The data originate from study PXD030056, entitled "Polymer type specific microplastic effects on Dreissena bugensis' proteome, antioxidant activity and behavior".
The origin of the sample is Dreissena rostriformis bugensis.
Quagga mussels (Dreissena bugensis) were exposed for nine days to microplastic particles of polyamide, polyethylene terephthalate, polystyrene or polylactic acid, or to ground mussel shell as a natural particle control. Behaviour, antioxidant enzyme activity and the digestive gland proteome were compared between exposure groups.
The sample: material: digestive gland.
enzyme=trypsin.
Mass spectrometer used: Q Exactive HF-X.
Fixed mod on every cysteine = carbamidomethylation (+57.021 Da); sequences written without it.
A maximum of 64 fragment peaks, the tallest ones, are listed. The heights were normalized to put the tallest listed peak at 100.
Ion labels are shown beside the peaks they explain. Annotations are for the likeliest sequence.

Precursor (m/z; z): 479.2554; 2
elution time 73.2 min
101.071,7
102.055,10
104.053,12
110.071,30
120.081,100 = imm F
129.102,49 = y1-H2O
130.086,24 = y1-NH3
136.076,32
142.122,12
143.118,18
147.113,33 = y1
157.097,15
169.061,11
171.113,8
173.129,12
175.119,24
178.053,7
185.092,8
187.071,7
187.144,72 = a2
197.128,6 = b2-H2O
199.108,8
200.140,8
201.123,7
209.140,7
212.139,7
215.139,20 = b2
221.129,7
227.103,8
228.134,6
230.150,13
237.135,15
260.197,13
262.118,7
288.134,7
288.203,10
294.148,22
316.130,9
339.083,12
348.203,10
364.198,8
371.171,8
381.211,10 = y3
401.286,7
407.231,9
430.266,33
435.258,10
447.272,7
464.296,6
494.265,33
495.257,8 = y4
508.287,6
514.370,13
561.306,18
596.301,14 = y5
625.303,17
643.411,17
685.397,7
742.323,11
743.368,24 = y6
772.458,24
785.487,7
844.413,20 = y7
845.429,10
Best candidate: ITFTNSFK, probability 99%
Modifications: none
Calculated mass: 956.4967 Da
Intensity explained: 37%
Bond coverage: 6 of 7
From protein: V-type proton ATPase subunit a (DPMN_026949, A0A9D4RD15)
Measured neutral mass: 956.496 Da
Order taken from the database: S6-F7